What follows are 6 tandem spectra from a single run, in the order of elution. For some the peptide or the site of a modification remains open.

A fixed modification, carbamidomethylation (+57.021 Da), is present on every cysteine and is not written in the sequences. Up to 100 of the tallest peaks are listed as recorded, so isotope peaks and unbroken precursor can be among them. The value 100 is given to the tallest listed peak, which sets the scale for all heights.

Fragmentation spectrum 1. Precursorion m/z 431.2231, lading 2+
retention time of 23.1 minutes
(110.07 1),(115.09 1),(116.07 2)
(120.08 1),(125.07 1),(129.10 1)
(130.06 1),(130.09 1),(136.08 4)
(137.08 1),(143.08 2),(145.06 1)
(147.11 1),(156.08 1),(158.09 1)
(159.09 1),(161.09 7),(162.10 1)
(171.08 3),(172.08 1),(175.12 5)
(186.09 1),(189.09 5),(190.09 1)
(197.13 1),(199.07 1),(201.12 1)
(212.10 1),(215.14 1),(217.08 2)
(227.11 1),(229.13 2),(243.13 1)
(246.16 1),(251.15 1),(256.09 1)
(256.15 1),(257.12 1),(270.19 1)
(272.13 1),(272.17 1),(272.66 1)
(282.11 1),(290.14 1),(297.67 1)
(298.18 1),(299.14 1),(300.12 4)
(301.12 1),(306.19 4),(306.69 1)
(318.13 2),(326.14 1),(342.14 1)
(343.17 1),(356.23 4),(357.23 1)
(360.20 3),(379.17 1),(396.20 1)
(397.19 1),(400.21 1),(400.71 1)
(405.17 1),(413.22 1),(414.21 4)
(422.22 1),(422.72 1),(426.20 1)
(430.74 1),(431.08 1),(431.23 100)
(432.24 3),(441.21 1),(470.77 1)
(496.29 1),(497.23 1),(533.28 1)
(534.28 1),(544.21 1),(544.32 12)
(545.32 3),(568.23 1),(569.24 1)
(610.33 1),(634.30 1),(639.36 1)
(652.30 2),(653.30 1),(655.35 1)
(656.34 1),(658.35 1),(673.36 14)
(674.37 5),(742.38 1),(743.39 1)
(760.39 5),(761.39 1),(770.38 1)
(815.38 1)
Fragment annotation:
ion	m/z
y1	175.12
y2	246.16
y3	360.20
y5	544.32
y5^2	272.66
y6	673.36
y7	760.39
b2	189.09
b3	318.13
y1-17	158.09
y2-17	229.13
y3-17	343.17
y4-17	414.21
y6-18	655.35
y7-18	742.38
b2-18	171.08
b3-18	300.12
a2	161.09
precursor-18^2	422.22
internal AN	186.09
internal SE-18	199.07
internal EL-28	215.14
internal SE	217.08
internal EL	243.13
internal ANA	257.12
a2 M+1	162.10
b2-18 M+1	172.08
b2 M+1	190.09
b3-18 M+1	301.12
y5 M+1	545.32
y6 M+1	674.37
y7-18 M+1	743.39
y7 M+1	761.39
Candidate sequences:
  TSELANAR (0.99)
Share of listed intensity explained: 36%; Bonds covered: 6 of 7; Cleavage: one end was not made by the enzyme

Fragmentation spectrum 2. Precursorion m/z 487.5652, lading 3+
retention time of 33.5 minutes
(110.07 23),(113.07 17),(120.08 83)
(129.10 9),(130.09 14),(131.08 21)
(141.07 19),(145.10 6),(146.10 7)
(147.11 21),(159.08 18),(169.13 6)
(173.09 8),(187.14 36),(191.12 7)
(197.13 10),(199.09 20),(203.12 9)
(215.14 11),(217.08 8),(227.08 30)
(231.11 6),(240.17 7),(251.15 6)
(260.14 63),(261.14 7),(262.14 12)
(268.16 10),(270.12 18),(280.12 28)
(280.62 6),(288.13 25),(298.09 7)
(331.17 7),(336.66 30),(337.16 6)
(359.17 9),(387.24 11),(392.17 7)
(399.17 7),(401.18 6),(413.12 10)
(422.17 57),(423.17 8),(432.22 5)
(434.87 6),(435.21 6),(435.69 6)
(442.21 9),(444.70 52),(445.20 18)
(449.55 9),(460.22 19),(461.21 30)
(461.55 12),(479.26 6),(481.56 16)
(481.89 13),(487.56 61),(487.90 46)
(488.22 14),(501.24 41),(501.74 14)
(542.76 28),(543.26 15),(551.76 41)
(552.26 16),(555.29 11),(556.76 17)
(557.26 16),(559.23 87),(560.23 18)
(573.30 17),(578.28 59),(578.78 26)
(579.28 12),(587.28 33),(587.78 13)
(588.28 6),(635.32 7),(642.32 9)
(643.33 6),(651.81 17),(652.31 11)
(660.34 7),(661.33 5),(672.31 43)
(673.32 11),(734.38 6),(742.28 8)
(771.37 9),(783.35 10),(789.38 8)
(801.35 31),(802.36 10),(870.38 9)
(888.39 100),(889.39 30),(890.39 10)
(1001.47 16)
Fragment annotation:
ion	m/z
y1	147.11
y2	262.14
y3	422.17
y4	559.23
y4^2	280.12
y5	672.31
y5^2	336.66
y6	801.35
y6^2	401.18
y7	888.39
y7^2	444.70
y8	1001.47
y8^2	501.24
y9^2	542.76
y10^2	578.28
y11^2	651.81
y11^3	434.87
b2	159.08
b5	460.22
b6	573.30
b7	660.34
b8	789.38
y1-18	129.10
y1-17	130.09
y6-18	783.35
y6-18^2	392.17
y7-18	870.38
y7-18^2	435.69
b2-18	141.07
b3-18	288.13
b4-18	359.17
b5-18	442.21
b6-18	555.29
b7-18	642.32
b8-18	771.37
a2	131.08
a5	432.22
precursor-18^3	481.56
precursor^3	487.56
internal T[Dehydrated]L-28	169.13
internal T[Dehydrated]L	197.13
internal SE	217.08
internal LH	251.15
internal AT[Dehydrated]L	268.16
internal HC	298.09
internal HCD	413.12
immonium H	110.07
immonium F	120.08
y4^2 M+1	280.62
y5^2 M+1	337.16
y3 M+1	423.17
y11^3 M+1	435.21
y7^2 M+1	445.20
precursor-18^3 M+1	481.89
precursor^3 M+1	487.90
y8^2 M+1	501.74
y9^2 M+1	543.26
y4 M+1	560.23
y10^2 M+1	578.78
y10^2 M+2	579.28
b7-18 M+1	643.33
y11^2 M+1	652.31
b7 M+1	661.33
y5 M+1	673.32
y6 M+1	802.36
y7 M+1	889.39
y7 M+2	890.39
Candidate sequences:
  GTFAT[Dehydrated]LSELHCDK (0.20)
  GT[Dehydrated]FATLSELHCDK (0.15)
Positional isomers that this scan does not fully resolve.

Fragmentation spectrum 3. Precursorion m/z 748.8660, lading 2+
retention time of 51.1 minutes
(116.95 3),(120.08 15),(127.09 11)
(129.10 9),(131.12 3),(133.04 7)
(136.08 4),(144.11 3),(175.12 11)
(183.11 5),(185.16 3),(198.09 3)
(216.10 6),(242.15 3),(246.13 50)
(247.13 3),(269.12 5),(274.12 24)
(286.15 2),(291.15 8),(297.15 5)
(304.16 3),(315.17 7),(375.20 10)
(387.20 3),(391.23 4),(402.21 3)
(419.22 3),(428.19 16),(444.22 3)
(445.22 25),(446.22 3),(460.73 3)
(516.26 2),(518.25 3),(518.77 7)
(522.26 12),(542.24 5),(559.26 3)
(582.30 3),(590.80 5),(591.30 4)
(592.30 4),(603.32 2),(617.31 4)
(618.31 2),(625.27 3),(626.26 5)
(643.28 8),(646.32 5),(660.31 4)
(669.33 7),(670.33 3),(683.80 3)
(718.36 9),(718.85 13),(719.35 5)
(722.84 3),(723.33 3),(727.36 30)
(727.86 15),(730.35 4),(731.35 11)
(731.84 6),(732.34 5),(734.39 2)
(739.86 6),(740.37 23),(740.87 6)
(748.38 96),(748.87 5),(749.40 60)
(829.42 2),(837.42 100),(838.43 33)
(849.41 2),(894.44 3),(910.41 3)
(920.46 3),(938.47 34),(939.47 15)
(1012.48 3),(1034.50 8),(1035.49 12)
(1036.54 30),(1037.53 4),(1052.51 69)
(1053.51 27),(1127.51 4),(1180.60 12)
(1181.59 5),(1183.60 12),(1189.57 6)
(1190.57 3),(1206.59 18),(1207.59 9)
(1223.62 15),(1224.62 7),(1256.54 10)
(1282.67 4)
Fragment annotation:
ion	m/z
y1	175.12
y2	304.16
y3	375.20
y4	522.26
y5	669.33
y6	740.37
y7	837.42
y7^2	419.22
y8	938.47
y9	1052.51
y10	1223.62
b2	274.12
b3	445.22
b4	559.26
b5	660.31
y2-18	286.15
y8-18	920.46
y8-18^2	460.73
y9-18	1034.50
y9-17	1035.49
y9-17^2	518.25
y10-17	1206.59
b3-17	428.19
b4-17	542.24
b5-17	643.28
a1	133.04
a2	246.13
precursor-18^2	739.86
precursor^2	748.87
internal NT-18	198.09
internal NT	216.10
internal K[Carbamyl]NT	387.20
immonium F	120.08
a2 M+1	247.13
b3 M+1	446.22
y5 M+1	670.33
y7 M+1	838.43
y8 M+1	939.47
y9 M+1	1053.51
y10-17 M+1	1207.59
y10 M+1	1224.62
Candidate sequences:
  CLK[Carbamyl]NTPAFFAER (0.90)
Share of listed intensity explained: 55%; Bonds covered: 10 of 11

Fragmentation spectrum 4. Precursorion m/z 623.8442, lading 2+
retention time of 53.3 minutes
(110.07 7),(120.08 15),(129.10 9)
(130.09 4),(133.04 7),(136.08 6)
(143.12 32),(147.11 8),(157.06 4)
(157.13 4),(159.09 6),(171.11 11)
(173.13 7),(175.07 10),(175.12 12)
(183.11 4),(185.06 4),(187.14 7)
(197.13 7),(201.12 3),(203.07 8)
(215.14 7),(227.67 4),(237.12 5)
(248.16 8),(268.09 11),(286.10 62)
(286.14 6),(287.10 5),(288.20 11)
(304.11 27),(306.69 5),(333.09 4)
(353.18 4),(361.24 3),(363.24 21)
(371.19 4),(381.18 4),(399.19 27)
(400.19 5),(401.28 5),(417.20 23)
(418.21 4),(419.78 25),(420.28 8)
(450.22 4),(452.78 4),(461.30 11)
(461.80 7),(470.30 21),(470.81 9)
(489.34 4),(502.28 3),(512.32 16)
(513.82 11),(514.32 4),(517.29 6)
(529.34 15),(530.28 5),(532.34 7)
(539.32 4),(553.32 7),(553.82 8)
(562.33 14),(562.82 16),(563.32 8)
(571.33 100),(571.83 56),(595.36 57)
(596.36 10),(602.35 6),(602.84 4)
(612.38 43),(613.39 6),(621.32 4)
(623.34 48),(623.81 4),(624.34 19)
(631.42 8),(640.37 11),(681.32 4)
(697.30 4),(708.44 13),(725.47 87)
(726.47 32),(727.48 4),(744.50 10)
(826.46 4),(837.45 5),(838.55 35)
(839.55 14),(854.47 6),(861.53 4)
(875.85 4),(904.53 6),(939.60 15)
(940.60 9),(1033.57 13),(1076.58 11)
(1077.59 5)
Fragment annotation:
ion	m/z
y1	147.11
y2	248.16
y3	361.24
y4	532.34
y5	631.42
y6	744.50
y7	904.53
y9	1076.58
b2	171.11
y1-18	129.10
y1-17	130.09
y9-17^2	530.28
a2	143.12
immonium C(cam)	133.04
y9 M+1	1077.59
Candidate sequences:
  GLGDCLVK[Carbamyl]ITK (0.40)

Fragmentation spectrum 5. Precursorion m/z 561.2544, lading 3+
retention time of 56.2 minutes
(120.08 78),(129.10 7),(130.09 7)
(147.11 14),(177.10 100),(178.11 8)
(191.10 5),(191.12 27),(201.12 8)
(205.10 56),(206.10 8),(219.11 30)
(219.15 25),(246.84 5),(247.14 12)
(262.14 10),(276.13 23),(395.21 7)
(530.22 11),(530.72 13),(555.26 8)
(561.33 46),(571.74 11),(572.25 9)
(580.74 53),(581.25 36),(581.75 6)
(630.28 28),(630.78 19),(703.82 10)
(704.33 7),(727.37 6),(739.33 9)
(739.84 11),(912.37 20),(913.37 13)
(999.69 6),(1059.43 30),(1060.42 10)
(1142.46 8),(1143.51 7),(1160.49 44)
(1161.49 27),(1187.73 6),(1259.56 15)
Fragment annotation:
ion	m/z
y1	147.11
y2	262.14
y8	912.37
y9	1059.43
y9^2	530.22
y10	1160.49
y10^2	580.74
y11	1259.56
y11^2	630.28
y12^2	703.82
y13^2	739.33
b2	205.10
b3	276.13
y1-18	129.10
y1-17	130.09
y10-18	1142.46
y10-18^2	571.74
a2	177.10
precursor-18^3	555.26
internal FA-28	191.12
internal VT	201.12
internal FA	219.11
internal FV-28	219.15
internal FV	247.14
immonium F	120.08
a2 M+1	178.11
b2 M+1	206.10
y9^2 M+1	530.72
y10^2 M+1	581.25
y10^2 M+2	581.75
y11^2 M+1	630.78
y13^2 M+1	739.84
y8 M+1	913.37
y10 M+1	1161.49
Candidate sequences:
  GFAFVTFD[Dehydrated]DHDSVDK (0.20)
  GFAFVTFDD[Dehydrated]HDSVDK (0.20)
  GFAFVTFDDHD[Dehydrated]SVDK (0.20)
  GFAFVTFDDHDS[Dehydrated]VDK (0.20)
Positional isomers that this scan does not fully resolve.

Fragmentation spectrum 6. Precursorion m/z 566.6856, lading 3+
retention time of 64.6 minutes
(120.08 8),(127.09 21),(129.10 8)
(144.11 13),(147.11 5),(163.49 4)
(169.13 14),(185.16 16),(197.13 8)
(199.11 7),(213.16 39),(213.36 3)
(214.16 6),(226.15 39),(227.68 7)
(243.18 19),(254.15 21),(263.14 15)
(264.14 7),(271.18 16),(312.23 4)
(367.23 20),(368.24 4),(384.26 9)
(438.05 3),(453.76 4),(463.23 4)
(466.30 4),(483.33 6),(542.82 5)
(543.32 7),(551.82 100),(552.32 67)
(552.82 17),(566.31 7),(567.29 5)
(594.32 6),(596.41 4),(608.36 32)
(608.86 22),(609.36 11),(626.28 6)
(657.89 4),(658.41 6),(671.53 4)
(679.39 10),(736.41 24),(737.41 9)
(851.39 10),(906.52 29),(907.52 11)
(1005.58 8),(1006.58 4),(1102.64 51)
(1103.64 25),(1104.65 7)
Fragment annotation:
ion	m/z
y1	147.11
y6	679.39
y7	736.41
y9	906.52
y9^2	453.76
y10	1005.58
y11	1102.64
y11^2	551.82
y12^2	608.36
y13^2	657.89
b2	271.18
b3	384.26
b4	483.33
b5	596.41
y1-18	129.10
b2-17	254.15
b2-18^2	127.09
b3-17	367.23
b4-17	466.30
a1	144.11
a2	243.18
internal PV-28	169.13
internal VI-28	185.16
internal PV	197.13
internal VI	213.16
internal VIV	312.23
internal VI M+1	214.16
b3-17 M+1	368.24
y11^2 M+1	552.32
y11^2 M+2	552.82
y12^2 M+1	608.86
y12^2 M+2	609.36
y7 M+1	737.41
y9 M+1	907.52
y10 M+1	1006.58
y11 M+1	1103.64
y11 M+2	1104.65
Candidate sequences:
  K[Carbamyl]VIVIPVGIGPHANLK (0.90)
Share of listed intensity explained: 82%; Bonds covered: 9 of 15

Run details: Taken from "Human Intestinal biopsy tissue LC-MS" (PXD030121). Sample species: Homo sapiens. Conditions of this sample: material: colon biopsy tissue; clinical group: severe ulcerative colitis; treatment: none (no infliximab history). Proteolytic enzyme: trypsin. Instrument used: Orbitrap Exploris 480. Fragmentation used: HCD.